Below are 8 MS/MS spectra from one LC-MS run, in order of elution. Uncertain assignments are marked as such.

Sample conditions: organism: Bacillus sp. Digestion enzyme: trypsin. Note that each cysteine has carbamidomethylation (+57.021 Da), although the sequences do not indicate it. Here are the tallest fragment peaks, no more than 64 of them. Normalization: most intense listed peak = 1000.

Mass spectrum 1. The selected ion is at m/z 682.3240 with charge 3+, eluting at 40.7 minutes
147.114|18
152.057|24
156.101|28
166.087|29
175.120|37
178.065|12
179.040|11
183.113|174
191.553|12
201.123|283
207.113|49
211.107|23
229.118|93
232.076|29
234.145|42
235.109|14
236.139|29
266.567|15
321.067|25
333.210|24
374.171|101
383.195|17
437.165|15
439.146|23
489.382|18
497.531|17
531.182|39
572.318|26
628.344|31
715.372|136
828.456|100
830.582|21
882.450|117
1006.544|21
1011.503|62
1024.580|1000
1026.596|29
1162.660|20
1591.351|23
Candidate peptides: {"EVYACCTHPVLSGPAVER": 0.90}
Mods: only the fixed ones
Elemental formula: C87H137N25O28S2
Bonds covered: 6 of 17
Peak identities: {"175.120": "y1", "628.344": "y6", "715.372": "y7", "828.456": "y8", "1024.580": "y10", "229.118": "b2", "572.318": "y11-H2O++", "211.107": "b2-H2O", "374.171": "b3-H2O", "201.123": "a2", "207.113": "int. YA-CO", "232.076": "int. AC", "235.109": "int. YA", "321.067": "int. CC"}

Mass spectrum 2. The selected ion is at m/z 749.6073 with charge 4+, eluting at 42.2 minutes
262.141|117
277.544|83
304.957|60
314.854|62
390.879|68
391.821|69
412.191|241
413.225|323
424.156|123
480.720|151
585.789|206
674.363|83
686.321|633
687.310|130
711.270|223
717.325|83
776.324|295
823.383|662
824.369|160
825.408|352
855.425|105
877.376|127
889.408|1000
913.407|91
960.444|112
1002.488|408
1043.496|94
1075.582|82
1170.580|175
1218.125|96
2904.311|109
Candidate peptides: {"M[Oxidation]REDDLLIITADHGNDPIHHGTDHTR": 0.90}
Mods: oxidation on M1
Elemental formula: C124H195N41O44S
Bonds covered: 8 of 25
Peak identities: {"413.225": "y3", "686.321": "y6", "823.383": "y7", "412.191": "y7++", "960.444": "y8", "480.720": "y8++", "1170.580": "y10", "585.789": "y10++", "776.324": "b6", "889.408": "b7", "1002.488": "b8", "913.407": "b16++", "825.408": "b7-CH4SO", "424.156": "int. DHGN"}

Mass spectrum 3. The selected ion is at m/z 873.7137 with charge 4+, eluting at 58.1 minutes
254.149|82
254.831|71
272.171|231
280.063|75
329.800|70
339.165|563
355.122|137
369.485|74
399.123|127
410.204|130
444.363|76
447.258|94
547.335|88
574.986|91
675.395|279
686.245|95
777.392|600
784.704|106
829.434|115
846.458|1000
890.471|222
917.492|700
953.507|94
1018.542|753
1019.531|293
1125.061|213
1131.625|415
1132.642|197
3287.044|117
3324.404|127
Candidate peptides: {"QADGVFKLVTNEETHYSKTVIITAGNGAFKPR": 0.60}
Peak identities: {"272.171": "y2", "547.335": "y4", "675.395": "y6", "846.458": "y8", "917.492": "y9", "1018.542": "y10", "1131.625": "y11", "829.434": "y8-NH3", "355.122": "b4-NH3"}

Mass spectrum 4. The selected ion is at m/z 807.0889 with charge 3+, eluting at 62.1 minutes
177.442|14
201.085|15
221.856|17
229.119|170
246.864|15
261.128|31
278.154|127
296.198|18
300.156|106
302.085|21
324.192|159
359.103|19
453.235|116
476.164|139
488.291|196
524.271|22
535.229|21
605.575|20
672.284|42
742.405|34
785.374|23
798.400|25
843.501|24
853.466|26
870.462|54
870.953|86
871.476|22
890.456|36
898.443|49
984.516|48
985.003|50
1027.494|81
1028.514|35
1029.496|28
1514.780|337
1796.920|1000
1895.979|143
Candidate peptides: {"[Gln->pyro-Glu]-QIVEAVGGAENIAAATHCVTRLR": 0.60}
Peak identities: {"1796.920": "y17", "1895.979": "y18", "324.192": "b3", "453.235": "b4", "524.271": "b5", "890.456": "y17-NH3++", "296.198": "a3", "201.085": "int. EA", "229.119": "int. VE", "300.156": "int. VEA"}

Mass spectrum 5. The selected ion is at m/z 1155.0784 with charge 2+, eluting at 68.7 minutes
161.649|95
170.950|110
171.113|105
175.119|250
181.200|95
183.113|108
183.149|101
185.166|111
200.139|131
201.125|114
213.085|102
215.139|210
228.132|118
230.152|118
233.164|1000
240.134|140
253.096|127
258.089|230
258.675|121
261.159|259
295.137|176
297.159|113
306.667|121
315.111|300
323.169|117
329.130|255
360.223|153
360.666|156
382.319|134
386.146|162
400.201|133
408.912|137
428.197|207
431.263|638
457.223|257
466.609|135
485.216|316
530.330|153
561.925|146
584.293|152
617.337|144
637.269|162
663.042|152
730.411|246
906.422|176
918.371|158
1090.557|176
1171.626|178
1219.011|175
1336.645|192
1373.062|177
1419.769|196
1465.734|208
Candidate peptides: {"FIVGPCAVESYEQVAEVAAAAK": 0.90}
Mods: only the fixed ones
Elemental formula: C103H161N25O33S
Bonds covered: 6 of 21
Peak identities: {"431.263": "y5", "530.330": "y6", "730.411": "y8", "1465.734": "y14", "261.159": "b2", "360.223": "b3", "200.139": "y2-H2O", "201.125": "y2-NH3", "233.164": "a2", "315.111": "int. GPC", "329.130": "int. PCA", "428.197": "int. PCAV"}

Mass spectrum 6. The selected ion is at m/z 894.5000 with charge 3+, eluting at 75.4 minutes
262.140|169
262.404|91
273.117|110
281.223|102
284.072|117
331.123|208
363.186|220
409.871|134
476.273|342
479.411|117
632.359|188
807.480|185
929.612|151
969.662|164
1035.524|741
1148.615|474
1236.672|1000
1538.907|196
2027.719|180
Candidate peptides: {"SNEVPRVLNGLGIAIISTSQGVLTDK": 0.90}
Mods: none
Elemental formula: C116H201N33O39
Bonds covered: 8 of 25
Peak identities: {"262.140": "y2", "363.186": "y3", "476.273": "y4", "632.359": "y6", "1035.524": "y10", "1148.615": "y11", "331.123": "b3", "1236.672": "b12", "273.117": "int. SQG"}

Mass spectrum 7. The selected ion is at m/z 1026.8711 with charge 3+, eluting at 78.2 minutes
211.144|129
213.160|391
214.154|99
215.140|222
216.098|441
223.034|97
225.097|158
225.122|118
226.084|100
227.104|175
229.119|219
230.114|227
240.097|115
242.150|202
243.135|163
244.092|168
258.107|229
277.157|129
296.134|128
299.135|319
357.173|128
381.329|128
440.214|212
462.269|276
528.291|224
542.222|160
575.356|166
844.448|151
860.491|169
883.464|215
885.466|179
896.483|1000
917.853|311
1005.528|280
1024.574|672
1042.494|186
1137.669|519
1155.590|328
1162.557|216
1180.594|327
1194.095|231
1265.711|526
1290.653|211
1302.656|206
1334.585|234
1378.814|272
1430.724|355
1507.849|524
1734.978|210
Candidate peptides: {"NTTQNVTQSLEQNIELQLKSYAISLSR": 0.90}
Mods: none
Elemental formula: C131H220N38O47
Bonds covered: 10 of 26
Peak identities: {"462.269": "y4", "575.356": "y5", "896.483": "y8", "1024.574": "y9", "1137.669": "y10", "1265.711": "y11", "1378.814": "y12", "1507.849": "y13", "1734.978": "y15", "216.098": "b2", "299.135": "b3-H2O", "542.222": "b5-NH3", "214.154": "int. LQ-CO", "215.140": "int. LE-CO", "225.122": "int. LE-H2O", "230.114": "int. TQ", "240.097": "int. EQ-H2O", "242.150": "int. LQ", "243.135": "int. LE", "258.107": "int. EQ"}

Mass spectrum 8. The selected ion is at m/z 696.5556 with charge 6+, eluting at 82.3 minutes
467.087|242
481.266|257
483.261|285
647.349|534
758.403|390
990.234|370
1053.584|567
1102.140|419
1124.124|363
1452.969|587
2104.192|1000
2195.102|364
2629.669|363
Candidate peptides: {"LLAETGTTLHMVLHAVFHVFLSKISGQRDIVIGSVTAGR": 0.60}
Peak identities: {"647.349": "y7", "758.403": "y15++", "2104.192": "y20", "1102.140": "y21++"}